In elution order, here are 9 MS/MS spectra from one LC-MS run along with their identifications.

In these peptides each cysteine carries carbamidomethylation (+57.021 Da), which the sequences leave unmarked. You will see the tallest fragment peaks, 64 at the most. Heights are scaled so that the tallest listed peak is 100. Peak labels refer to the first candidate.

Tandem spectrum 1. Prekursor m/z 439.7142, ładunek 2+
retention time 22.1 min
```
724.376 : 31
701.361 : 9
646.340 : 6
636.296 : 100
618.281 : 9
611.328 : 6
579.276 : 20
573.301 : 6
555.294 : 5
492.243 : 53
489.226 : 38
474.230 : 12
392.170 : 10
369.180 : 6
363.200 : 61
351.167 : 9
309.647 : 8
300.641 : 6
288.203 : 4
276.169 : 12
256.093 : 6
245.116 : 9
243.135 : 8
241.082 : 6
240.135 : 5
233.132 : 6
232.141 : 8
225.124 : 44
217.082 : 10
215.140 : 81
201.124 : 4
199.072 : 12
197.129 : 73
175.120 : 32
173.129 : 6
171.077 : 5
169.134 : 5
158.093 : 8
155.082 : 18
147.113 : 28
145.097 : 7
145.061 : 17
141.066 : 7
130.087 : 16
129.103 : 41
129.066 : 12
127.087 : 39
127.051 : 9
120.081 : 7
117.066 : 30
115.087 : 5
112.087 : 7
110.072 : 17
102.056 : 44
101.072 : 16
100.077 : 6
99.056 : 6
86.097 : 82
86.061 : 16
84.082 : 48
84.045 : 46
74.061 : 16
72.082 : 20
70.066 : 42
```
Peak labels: 175.120 y1 +R | 276.169 y2 +T | 363.200 y3 +S | 492.243 y4 +E | 579.276 y5 +S | 636.296 y6 +G | 243.135 b2 +EL | 158.093 y1-NH3 | 474.230 y4-H2O | 618.281 y6-H2O | 309.647 y6-H2O^2 | 225.124 b2-H2O | 369.180 b4-H2O | 102.056 a1 | 215.140 a2 | 117.066 internal-GS-CO | 127.051 internal-GS-H2O | 145.061 internal-GS | 199.072 internal-SE-H2O | 217.082 internal-SE | 74.061 immonium T | 84.045 immonium E-H2O | 86.097 immonium L/I | 112.087 immonium R-NH3
Best hit: ELGSESTR (secure)
Modifications: none; Monoisotopic mass: 877.4141 Da; Error: -0.3 ppm; Backbone bonds with an ion: 6 of 7; Species: Mus musculus; Observed mass: 877.414 Da

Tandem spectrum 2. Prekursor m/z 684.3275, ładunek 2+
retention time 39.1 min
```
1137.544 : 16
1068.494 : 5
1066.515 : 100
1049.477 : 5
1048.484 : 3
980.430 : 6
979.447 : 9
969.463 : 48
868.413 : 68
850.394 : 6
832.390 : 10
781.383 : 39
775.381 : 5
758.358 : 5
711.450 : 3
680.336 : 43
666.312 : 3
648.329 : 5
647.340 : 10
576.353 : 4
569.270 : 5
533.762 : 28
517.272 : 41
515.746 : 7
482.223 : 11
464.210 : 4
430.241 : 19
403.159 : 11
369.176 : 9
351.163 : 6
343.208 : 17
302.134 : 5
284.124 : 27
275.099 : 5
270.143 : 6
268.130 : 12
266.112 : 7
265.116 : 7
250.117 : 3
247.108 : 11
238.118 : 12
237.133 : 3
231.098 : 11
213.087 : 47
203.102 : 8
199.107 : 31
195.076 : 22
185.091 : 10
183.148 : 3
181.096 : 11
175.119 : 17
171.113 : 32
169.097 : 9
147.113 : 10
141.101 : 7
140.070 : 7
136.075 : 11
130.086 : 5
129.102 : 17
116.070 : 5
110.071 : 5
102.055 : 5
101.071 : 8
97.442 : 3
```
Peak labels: 175.119 y1 +R | 343.208 y3 +PA | 430.241 y4 +S | 517.272 y5 +S | 680.336 y6 +Y | 781.383 y7 +T | 868.413 y8 +S | 969.463 y9 +T | 1066.515 y10 +P | 533.762 y10^2 | 1137.544 y11 +A | 231.098 b2 +ET | 302.134 b3 +A | 213.087 b2-H2O | 284.124 b3-H2O | 482.223 b5-H2O | 102.055 a1 | 203.102 a2 | 141.101 internal-AP-CO | 169.097 internal-AP | 171.113 internal-PT-CO | 181.096 internal-PT-H2O | 185.091 internal-SP | 199.107 internal-PT | 247.108 internal-TY-H2O | 265.116 internal-TY | 270.143 internal-TAP | 136.075 immonium Y
Best hit: ETAPTSTYSSPAR (secure)
Modifications: none; Monoisotopic mass: 1366.6365 Da; Error: +2.9 ppm; Backbone bonds with an ion: 10 of 12; Species: Mus musculus; Observed mass: 1366.640 Da

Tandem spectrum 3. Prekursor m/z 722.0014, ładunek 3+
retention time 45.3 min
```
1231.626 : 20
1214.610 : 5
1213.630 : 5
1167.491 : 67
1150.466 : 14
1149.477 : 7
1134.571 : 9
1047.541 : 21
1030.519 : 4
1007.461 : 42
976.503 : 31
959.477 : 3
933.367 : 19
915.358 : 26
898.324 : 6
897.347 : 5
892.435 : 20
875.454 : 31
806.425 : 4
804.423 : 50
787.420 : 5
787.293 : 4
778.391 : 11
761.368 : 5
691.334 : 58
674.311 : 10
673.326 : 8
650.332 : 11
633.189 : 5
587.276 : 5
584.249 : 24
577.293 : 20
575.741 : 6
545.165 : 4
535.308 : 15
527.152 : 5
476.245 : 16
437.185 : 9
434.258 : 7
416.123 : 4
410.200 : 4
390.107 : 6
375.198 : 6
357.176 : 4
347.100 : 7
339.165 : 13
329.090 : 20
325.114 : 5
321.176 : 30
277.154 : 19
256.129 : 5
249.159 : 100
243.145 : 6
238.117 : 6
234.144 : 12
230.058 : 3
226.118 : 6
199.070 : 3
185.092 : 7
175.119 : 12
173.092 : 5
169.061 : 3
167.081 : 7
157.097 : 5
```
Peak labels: 175.119 y1 +R | 375.198 y3 +AE | 476.245 y4 +T | 577.293 y5 +T | 691.334 y6 +N | 804.423 y7 +L | 875.454 y8 +A | 976.503 y9 +T | 1047.541 y10 +A | 1134.571 y11 +S | 1231.626 y12 +P | 347.100 b3 +EGC | 933.367 b8 | 673.326 y6-H2O | 674.311 y6-NH3 | 959.477 y9-NH3 | 1030.519 y10-NH3 | 169.061 b2-H2O | 329.090 b3-H2O | 416.123 b4-H2O | 545.165 b5-H2O | 915.358 b8-H2O | 157.097 internal-PS-CO | 167.081 internal-PS-H2O | 173.092 internal-AT | 185.092 internal-PS | 226.118 internal-QP | 238.117 internal-PSA-H2O | 243.145 internal-NK | 256.129 internal-PSA | 357.176 internal-PSAT
Best hit: EGCSENKQPSATALNTTAER (secure)
Modifications: only the fixed ones; Monoisotopic mass: 2162.9862 Da; Error: -1.8 ppm; Backbone bonds with an ion: 12 of 19; Species: Mus musculus; Observed mass: 2162.982 Da
Probable second peptide in the scan: YICDNQDTISSK/2 at m/z 722.33, with 234.144 y2 | 277.154 b2 | 321.176 y3 | 434.258 y4 | 437.185 b3 | 535.308 y5 | 650.332 y6 | 778.391 y7 | 892.435 y8 | 1007.461 y9 | 1167.491 y10

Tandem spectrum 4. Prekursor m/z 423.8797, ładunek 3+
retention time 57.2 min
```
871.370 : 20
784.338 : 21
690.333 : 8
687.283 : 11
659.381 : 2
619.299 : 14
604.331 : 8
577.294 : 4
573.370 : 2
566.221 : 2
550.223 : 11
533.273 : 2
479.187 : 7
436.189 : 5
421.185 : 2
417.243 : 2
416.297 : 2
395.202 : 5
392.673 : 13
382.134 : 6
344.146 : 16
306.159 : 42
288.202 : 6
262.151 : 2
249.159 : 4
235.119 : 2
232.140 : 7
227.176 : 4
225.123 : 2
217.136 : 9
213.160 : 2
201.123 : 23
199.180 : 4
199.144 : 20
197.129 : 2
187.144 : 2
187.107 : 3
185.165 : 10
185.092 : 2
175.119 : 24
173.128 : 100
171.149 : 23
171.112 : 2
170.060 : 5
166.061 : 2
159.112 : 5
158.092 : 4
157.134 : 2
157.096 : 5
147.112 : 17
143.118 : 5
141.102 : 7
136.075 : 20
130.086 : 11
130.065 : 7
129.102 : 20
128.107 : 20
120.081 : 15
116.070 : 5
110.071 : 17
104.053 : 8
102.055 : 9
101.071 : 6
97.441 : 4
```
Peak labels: 175.119 y1 +R | 306.159 y2 +M | 421.185 y3 +D | 550.223 y4 +E | 687.283 y5 +H | 344.146 y5^2 | 784.338 y6 +P | 392.673 y6^2 | 871.370 y7 +S | 436.189 y7^2 | 201.123 b2 +SL | 158.092 y1-NH3 | 173.128 a2 | 157.096 internal-SP-CO | 159.112 internal-VS-CO | 171.149 internal-VV-CO | 185.092 internal-SP | 185.165 internal-LV-CO | 187.107 internal-VS | 199.144 internal-VV | 213.160 internal-LV | 235.119 internal-PH | 382.134 internal-HED | 479.187 internal-PHED | 102.055 immonium E | 104.053 immonium M | 110.071 immonium H
Best hit: SLVVSPHEDMR (secure)
Modifications: none; Monoisotopic mass: 1268.6183 Da; Error: -0.8 ppm; Backbone bonds with an ion: 8 of 10; Species: Mus musculus; Observed mass: 1268.617 Da

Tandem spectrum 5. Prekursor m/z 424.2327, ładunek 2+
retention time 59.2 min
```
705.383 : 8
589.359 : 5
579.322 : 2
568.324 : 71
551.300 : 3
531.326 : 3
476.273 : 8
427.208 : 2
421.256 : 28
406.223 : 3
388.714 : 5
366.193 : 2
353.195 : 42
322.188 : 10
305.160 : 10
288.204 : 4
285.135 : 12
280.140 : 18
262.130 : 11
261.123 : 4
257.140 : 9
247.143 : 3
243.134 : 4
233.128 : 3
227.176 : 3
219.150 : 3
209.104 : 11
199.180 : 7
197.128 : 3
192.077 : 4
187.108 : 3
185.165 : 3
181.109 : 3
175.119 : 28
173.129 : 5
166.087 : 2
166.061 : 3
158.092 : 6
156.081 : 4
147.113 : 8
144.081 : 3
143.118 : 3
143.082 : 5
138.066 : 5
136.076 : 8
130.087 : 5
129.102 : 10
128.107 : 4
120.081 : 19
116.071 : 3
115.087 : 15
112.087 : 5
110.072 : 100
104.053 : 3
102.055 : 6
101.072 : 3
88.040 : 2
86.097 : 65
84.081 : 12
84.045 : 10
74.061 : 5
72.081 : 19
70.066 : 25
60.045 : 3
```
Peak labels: 175.119 y1 +R | 322.188 y2 +F | 421.256 y3 +V | 568.324 y4 +F | 705.383 y5 +H | 353.195 y5^2 | 388.714 y6^2 +A | 143.082 b2 +AA | 280.140 b3 +H | 427.208 b4 +F | 158.092 y1-NH3 | 305.160 y2-NH3 | 551.300 y4-NH3 | 262.130 b3-H2O | 115.087 a2 | 181.109 internal-AH-CO | 209.104 internal-AH | 219.150 internal-FV-CO | 247.143 internal-FV | 257.140 internal-HF-CO | 285.135 internal-HF | 72.081 immonium V | 110.072 immonium H | 112.087 immonium R-NH3 | 120.081 immonium F
Best hit: AAHFVFR (secure)
Modifications: none; Monoisotopic mass: 846.4501 Da; Error: +0.9 ppm; Backbone bonds with an ion: 6 of 6; Species: Mus musculus; Observed mass: 846.451 Da

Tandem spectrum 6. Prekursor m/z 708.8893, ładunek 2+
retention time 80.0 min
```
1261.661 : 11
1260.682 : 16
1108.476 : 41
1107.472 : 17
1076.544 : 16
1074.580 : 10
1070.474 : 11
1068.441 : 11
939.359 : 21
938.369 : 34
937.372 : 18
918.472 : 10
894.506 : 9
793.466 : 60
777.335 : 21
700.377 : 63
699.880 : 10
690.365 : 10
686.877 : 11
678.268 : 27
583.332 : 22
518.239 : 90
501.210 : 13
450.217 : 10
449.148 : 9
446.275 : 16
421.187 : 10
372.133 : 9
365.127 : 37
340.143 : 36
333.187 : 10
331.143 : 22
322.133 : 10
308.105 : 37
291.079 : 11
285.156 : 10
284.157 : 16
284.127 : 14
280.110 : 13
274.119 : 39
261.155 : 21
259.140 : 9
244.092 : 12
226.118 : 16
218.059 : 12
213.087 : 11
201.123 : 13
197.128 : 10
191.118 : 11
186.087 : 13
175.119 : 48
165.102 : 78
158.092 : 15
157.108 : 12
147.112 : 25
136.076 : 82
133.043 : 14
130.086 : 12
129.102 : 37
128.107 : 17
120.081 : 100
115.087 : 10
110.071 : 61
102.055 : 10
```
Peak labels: 175.119 y1 +R | 1074.580 y10 | 1260.682 y11 +W | 157.108 y1-H2O | 158.092 y1-NH3 | 259.140 y2-NH3 | 699.880 parent-H2O^2 | 700.377 parent-NH3^2
Best hit: RWTQLLANSATR (probable)
Modifications: none; Monoisotopic mass: 1415.7633 Da; Error: +0.5 ppm; Backbone bonds with an ion: 3 of 11; Species: Mus musculus; Observed mass: 1415.764 Da

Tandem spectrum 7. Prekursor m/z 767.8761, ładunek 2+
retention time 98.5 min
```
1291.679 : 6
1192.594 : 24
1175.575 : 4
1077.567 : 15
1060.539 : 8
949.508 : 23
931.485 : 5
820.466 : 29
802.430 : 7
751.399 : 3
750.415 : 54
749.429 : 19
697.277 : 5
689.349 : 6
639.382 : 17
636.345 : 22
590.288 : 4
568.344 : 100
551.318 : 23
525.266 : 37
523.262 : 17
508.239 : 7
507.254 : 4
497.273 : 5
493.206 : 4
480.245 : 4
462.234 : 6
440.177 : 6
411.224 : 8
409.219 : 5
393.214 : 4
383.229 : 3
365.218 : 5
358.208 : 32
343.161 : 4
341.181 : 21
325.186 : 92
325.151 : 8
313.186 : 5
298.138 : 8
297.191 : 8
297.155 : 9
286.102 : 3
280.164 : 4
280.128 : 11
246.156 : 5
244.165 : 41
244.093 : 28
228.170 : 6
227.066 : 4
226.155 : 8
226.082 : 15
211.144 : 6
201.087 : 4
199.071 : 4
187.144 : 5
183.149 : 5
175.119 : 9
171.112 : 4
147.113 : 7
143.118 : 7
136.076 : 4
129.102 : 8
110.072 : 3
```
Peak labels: 175.119 y1 +R | 246.156 y2 +A | 409.219 y3 +Y | 523.262 y4 +N | 636.345 y5 +L | 749.429 y6 +L | 820.466 y7 +A | 949.508 y8 +E | 1077.567 y9 +Q | 1192.594 y10 +D | 244.093 b2 +EN | 343.161 b3 +V | 1060.539 y9-NH3 | 1175.575 y10-NH3 | 226.082 b2-H2O | 227.066 b2-NH3 | 325.151 b3-H2O | 440.177 b4-H2O | 697.277 b6-H2O | 462.234 internal-LNYA | 136.076 immonium Y
Best hit: ENVDQEALLNYAR (secure)
Modifications: none; Monoisotopic mass: 1533.7423 Da; Error: -3.1 ppm; Backbone bonds with an ion: 11 of 12; Species: Mus musculus; Observed mass: 1533.738 Da

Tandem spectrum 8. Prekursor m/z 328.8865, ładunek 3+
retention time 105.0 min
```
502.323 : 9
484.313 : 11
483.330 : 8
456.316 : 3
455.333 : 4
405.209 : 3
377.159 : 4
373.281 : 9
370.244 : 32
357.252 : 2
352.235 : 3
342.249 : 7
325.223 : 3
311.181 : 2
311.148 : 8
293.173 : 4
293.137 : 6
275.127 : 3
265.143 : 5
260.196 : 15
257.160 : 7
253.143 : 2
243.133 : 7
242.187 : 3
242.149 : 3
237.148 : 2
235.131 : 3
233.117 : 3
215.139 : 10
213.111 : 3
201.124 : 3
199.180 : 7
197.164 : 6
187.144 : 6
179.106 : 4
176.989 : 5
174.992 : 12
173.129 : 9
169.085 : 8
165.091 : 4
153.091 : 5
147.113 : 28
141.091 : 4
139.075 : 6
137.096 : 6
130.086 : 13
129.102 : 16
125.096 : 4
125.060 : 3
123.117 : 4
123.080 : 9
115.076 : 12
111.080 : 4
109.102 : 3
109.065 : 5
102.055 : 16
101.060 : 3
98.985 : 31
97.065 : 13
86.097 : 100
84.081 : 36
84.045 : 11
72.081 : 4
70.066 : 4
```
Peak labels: 147.113 y1 +K | 260.196 y2 +L | 373.281 y3 +L | 187.144 y3^2 | 502.323 y4 +E | 257.160 b3 +KGA | 370.244 b4 +L | 483.330 b5 +L | 129.102 y1-H2O | 130.086 y1-NH3 | 242.187 y2-H2O | 484.313 y4-H2O | 352.235 b4-H2O | 342.249 a4 | 455.333 a5 | 215.139 internal-LE-CO | 242.149 internal-GAL | 243.133 internal-LE | 84.045 immonium E-H2O | 84.081 immonium K-NH3 | 86.097 immonium L/I | 102.055 immonium E
Best hit: KGALLELLK (secure)
Modifications: none; Monoisotopic mass: 983.6379 Da; Error: -0.2 ppm; Backbone bonds with an ion: 6 of 8; Species: Mus musculus; Observed mass: 983.638 Da

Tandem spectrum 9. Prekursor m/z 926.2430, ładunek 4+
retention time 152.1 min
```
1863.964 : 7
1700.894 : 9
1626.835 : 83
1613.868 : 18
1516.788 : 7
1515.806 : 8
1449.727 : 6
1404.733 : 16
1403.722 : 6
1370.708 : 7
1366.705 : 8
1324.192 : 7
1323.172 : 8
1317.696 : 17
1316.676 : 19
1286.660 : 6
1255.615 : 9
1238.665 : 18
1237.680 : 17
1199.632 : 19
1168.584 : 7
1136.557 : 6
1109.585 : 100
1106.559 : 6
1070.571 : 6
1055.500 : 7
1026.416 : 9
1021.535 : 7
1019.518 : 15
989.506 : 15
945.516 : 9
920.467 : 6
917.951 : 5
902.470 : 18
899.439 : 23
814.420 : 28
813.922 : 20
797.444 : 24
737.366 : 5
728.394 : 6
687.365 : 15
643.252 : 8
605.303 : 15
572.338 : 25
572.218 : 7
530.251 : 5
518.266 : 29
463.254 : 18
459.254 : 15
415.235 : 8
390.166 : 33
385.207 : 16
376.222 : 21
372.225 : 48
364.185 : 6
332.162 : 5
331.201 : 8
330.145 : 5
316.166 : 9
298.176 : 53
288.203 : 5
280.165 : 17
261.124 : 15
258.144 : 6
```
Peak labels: 372.225 y3 +PQK | 459.254 y4 +S | 572.338 y5 +I | 687.365 y6 +D | 899.439 y8 +PD | 1109.585 y10 +PL | 1237.680 y11 +K | 1366.705 y12 +E | 1626.835 y14 +PY | 813.922 y14^2 | 1323.172 y24^2 | 376.222 b3 +VLY | 463.254 b4 +S | 258.144 y2-NH3 | 261.124 internal-PY | 280.165 internal-SPI-H2O | 298.176 internal-SPI | 316.166 internal-PAF | 364.185 internal-LYS | 385.207 internal-SPIS | 390.166 internal-PYE | 415.235 internal-PAFV | 605.303 internal-PGHALE | 728.394 internal-PYEKPL | 814.420 y14^2+i
Best hit: VLYSPISPLSPGHALEPAFVPYEKPLPDDISPQK (probable)
Modifications: none; Monoisotopic mass: 3700.9393 Da; Error: +1.0 ppm; Backbone bonds with an ion: 12 of 33; Species: Mus musculus; Observed mass: 3700.943 Da

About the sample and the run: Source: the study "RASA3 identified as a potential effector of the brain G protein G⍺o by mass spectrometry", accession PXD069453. The biological material was derived from Mus musculus. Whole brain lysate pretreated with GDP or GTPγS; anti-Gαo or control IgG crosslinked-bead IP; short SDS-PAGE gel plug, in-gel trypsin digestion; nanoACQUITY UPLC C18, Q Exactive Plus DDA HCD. Recorded for this sample: material: whole brain lysate immunoprecipitate; treatment: anti-Gαo IP, GTPγS; dose: 100 µM nucleotide; extract: gel plug in-gel tryptic digest. The protease here was trypsin. Spectra were acquired on Q Exactive Plus.